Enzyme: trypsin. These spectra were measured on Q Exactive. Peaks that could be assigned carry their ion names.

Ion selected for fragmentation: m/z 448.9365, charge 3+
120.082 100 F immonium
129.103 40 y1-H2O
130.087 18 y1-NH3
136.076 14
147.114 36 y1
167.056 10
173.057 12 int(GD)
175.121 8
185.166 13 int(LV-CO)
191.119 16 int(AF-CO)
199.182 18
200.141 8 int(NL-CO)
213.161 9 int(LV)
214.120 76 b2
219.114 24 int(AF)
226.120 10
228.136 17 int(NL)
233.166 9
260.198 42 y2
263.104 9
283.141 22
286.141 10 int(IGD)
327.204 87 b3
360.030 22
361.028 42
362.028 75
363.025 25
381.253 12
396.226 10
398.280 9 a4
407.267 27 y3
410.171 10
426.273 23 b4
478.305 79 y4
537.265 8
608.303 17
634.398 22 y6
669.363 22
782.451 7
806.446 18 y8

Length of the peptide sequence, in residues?
13 residues.

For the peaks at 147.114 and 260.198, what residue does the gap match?
The spacing of 113.084 matches leucine or isoleucine (L/I), whose residue mass is 113.084.

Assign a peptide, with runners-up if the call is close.
1) VNLVIGDGVAFLK: 99%

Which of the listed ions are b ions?
b2, b3 and b4.

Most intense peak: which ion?
m/z: 120.082 | Ion: F immonium | Description: the immonium ion of phenylalanine

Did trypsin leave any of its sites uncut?
None.